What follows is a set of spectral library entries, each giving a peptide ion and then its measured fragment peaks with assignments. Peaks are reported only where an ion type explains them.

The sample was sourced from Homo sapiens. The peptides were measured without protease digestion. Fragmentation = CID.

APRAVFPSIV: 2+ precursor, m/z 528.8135
[
201.123,12 int SI
231.170,39 y2
280.165,18 int PSI-H2O
298.175,25 int PSI
370.217,28 b7(2+)
397.244,30 y4-H2O
404.727,78 b8-H2O(2+)
413.732,48 b8(2+)
415.255,281 y4
461.269,1000 b9-H2O(2+)
470.274,984 b9(2+)
495.305,111 b5
520.301,14 p-NH3(2+)
562.324,93 y5
571.334,11 int PRAVF
642.373,447 b6
808.447,132 b8-H2O
826.458,160 b8
939.541,43 b9
]
Confidence in the match: 99%

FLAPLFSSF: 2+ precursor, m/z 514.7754
[
166.086,76 y1
233.165,75 a2
253.118,37 y2
261.160,110 b2
322.140,50 y3-H2O
332.198,265 b3
340.151,577 y3
487.220,150 y4
532.278,79 int PLFSS
542.335,149 b5
689.403,1000 b6
697.357,443 y6
776.435,80 b7
863.474,107 b8
]
Confidence in the match: 99%

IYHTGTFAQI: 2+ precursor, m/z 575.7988
[
242.150,121 y2-H2O
249.160,231 a2
260.160,69 y2
277.154,144 b2
314.170,76 y3-NH3
414.214,124 b3
428.717,82 y8-H2O(2+)
437.215,107 b8-H2O(2+)
446.221,64 b8(2+)
501.246,566 b9-H2O(2+)
501.741,388 b9-NH3(2+)
510.250,1000 b9(2+)
567.286,71 p-NH3(2+)
673.329,144 b6
737.381,105 y7
802.388,134 b7-H2O
820.398,252 b7
856.428,125 y8-H2O
857.416,84 y8-NH3
873.428,112 b8-H2O
891.436,460 b8
1019.492,329 b9
1020.483,634 y9-NH3
]
Confidence in the match: 99%

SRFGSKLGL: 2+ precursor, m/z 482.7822
[
171.113,41 y2-H2O
189.124,93 y2
227.114,80 b2-NH3
244.141,64 b2
302.208,65 y3
323.178,19 b6-H2O(2+)
332.183,32 b6(2+)
379.719,1000 b7-H2O(2+)
388.725,745 b7(2+)
391.209,16 b3
408.231,43 b8-H2O(2+)
408.725,36 b8-NH3(2+)
412.294,11 y4-H2O
417.235,238 b8(2+)
420.223,16 int FGSK
430.303,30 y4
430.754,10 y8-NH3(2+)
448.231,57 b4
473.778,26 p-H2O(2+)
474.273,58 p-NH3(2+)
517.251,31 b5-H2O
517.333,14 y5
535.262,111 b5
574.358,32 y6
645.349,39 b6-H2O
663.359,755 b6
703.417,27 y7-H2O
721.428,121 y7
748.449,24 a7
758.432,68 b7-H2O
776.443,187 b7
833.464,23 b8
]
Confidence in the match: 99%

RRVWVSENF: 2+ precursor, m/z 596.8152
[
263.103,44 y2-NH3
280.128,55 y2
296.183,36 b2-NH3
313.209,56 b2
331.125,33 int SEN
349.217,79 b5(2+)
383.728,47 b6-H2O(2+)
392.732,78 b6(2+)
395.252,44 b3-NH3
412.278,36 b3
448.250,77 b7-H2O(2+)
448.742,132 b7-NH3(2+)
457.254,1000 b7(2+)
479.178,31 y4-NH3
505.764,233 b8-NH3(2+)
514.276,505 b8(2+)
581.333,119 b4-NH3
680.401,400 b5-NH3
697.427,42 b5
767.433,157 b6-NH3
896.475,199 b7-NH3
1010.521,61 b8-NH3
1036.526,45 y8
]
Confidence in the match: 99%